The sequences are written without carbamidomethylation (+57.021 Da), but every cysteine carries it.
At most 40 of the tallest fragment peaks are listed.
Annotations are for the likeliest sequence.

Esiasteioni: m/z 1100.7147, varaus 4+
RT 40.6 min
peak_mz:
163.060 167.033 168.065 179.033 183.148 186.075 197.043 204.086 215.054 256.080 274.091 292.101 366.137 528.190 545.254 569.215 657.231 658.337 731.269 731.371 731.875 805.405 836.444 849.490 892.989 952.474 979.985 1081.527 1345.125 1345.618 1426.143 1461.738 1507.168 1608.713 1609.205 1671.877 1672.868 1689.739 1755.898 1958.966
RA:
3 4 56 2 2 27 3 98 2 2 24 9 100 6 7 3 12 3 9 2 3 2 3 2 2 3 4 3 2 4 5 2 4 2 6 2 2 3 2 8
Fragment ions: HexNAc-2H2O 168.07, HexNAc-H2O 186.08, HexNAc 204.09, NeuAc-H2O 274.09, NeuAc 292.10, HexHexNAc 366.14, Hex2HexNAc 528.19, y5 545.25, HexHexNAcNeuAc 657.23, y6 658.34, y14-H2O++ 731.37, y14-NH3++ 731.88, y7 805.41, y8 952.47, Y1++ 979.99, b10-NH3 1081.53, y14-H2O 1461.74, Y0 1755.90, Y1 1958.97
Proposed sequence: YLGN(+2643.94)ATAIFFLPDEGK (90%)
PTMs: an N-glycan of composition HexNAc6Hex7NeuAc1 on N4
Chemical formula: C184H287N25O97
Monoisotopic mass: 4398.8294 Da
Share of listed intensity explained: 85%
Residues whose order the peaks leave open: Y1-I8, P12-K16

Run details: The digest was prepared with trypsin. The experiment used HCD for fragmentation.